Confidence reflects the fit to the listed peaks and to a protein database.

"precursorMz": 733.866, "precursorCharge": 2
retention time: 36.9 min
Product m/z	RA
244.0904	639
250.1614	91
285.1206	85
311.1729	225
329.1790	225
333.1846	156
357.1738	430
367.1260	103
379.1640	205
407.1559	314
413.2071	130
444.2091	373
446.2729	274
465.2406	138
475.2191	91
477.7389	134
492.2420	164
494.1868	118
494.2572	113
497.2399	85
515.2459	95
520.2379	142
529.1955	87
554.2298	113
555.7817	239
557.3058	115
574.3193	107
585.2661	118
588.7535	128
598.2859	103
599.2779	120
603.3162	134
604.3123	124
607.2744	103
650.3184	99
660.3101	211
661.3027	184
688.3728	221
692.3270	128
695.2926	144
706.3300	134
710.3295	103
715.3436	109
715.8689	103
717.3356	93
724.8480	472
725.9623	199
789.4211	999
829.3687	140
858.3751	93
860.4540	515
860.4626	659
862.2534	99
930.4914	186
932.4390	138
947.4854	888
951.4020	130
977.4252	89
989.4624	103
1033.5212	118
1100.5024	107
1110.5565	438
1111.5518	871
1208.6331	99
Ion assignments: y3 at 333.1846 | y4 at 446.2729 | y5 at 574.3193 | y6 at 688.3728 | y7 at 789.4211 | y8 at 860.4626 | y9 at 947.4854 | y10 at 1110.5565 | y10 2+ at 555.7817 | b3 at 244.0904 | b4 at 357.1738 | b5 at 520.2379 | b6 at 607.2744 | y5-NH3 at 557.3058 | y9-H2O 2+ at 465.2406 | y11-H2O 2+ at 603.3162 | b7-H2O at 660.3101 | a4 at 329.1790 | a5 at 492.2420 | precursor-H2O 2+ at 724.8480
ID: GGEIYSATNQLGTR, probability 0.99
Formula: C61H99N19O23; Monoisotopic mass: 1465.7161 Da; Cleavages seen: 9 of 13; Order not shown by the fragments: G1-E3, G12-R14

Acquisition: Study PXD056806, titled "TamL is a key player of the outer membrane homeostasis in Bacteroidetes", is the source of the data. Sample: Flavobacterium johnsoniae. The protein sample was treated with trypsin for digestion. Instrument | timsTOF Pro.